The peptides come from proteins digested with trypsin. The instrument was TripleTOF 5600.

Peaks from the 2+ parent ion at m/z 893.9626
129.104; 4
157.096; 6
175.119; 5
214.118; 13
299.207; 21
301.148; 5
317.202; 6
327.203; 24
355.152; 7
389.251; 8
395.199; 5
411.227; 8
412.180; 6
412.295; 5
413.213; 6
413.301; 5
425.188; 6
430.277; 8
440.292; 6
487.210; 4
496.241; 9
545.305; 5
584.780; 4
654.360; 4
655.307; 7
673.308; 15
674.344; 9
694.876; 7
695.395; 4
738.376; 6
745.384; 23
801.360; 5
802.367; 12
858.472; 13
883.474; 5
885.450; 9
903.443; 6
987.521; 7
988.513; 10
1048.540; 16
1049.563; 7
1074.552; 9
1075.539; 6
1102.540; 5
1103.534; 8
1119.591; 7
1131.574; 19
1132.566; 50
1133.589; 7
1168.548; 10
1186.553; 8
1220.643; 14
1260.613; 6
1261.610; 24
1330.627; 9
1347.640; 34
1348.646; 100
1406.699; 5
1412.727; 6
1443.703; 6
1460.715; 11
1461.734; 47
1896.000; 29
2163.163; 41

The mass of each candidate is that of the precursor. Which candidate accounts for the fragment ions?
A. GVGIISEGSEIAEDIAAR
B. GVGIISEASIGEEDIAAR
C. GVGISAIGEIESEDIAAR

The peptide is GVGIISEGSEIAEDIAAR (A).

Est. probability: 99%
Fragment ions: a2+ (129.104), b2+ (157.096), y1+ (175.119), b3+ (214.118), a4+ (299.207), b4+ (327.203), a5+ (412.295), y4+ (430.277), b5+ (440.292), y5+ (545.305), y6+ (674.344), y7+ (745.384), y8+ (858.472), precursor-NH3++ (885.450), y9+ (987.521), y10+ (1074.552), y11+ (1131.574), y12+ (1260.613), y13-NH3+ (1330.627), y13+ (1347.640), y14-NH3+ (1443.703), y14+ (1460.715)